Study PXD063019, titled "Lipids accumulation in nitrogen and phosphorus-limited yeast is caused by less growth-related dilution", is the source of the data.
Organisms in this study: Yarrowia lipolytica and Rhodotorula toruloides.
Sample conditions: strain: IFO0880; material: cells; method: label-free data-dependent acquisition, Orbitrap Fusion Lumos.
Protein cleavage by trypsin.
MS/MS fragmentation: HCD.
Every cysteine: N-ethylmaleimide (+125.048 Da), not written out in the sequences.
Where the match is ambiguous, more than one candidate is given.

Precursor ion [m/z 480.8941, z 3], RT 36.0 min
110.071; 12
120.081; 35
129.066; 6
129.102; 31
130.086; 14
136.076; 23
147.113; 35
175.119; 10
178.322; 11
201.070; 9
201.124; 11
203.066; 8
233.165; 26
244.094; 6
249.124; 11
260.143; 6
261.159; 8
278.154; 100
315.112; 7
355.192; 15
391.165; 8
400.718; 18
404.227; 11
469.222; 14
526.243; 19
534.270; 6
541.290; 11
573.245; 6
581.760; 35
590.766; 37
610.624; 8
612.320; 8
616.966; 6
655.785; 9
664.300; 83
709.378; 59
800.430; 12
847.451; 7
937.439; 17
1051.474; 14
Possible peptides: {"IFENCPAHQTR": "secure"}
Mods: only the fixed ones | Elemental formula: C62H93N19O19S | Matched intensity: 57% | Observed mass: 1439.660 Da
Fragment assignments:
110.071; 12 "H immonium"
120.081; 35 "F immonium"
129.066; 6 "?"
129.102; 31 "?"
130.086; 14 "?"
136.076; 23 "?"
147.113; 35 "?"
175.119; 10 "y1+"
178.322; 11 "?"
201.070; 9 "?"
201.124; 11 "?"
203.066; 8 "?"
233.165; 26 "a2+"
244.094; 6 "int EN"
249.124; 11 "?"
260.143; 6 "?"
261.159; 8 "b2+"
278.154; 100 "?"
315.112; 7 "?"
355.192; 15 "y6++"
391.165; 8 "int FEN"
400.718; 18 "?"
404.227; 11 "y3+"
469.222; 14 "y7++"
526.243; 19 "y8++"
534.270; 6 "?"
541.290; 11 "y4+"
573.245; 6 "?"
581.760; 35 "y9-H2O++"
590.766; 37 "y9++"
610.624; 8 "?"
612.320; 8 "y5+"
616.966; 6 "?"
655.785; 9 "y10-NH3++"
664.300; 83 "y10++"
709.378; 59 "y6+"
800.430; 12 "?"
847.451; 7 "?"
937.439; 17 "y7+"
1051.474; 14 "y8+"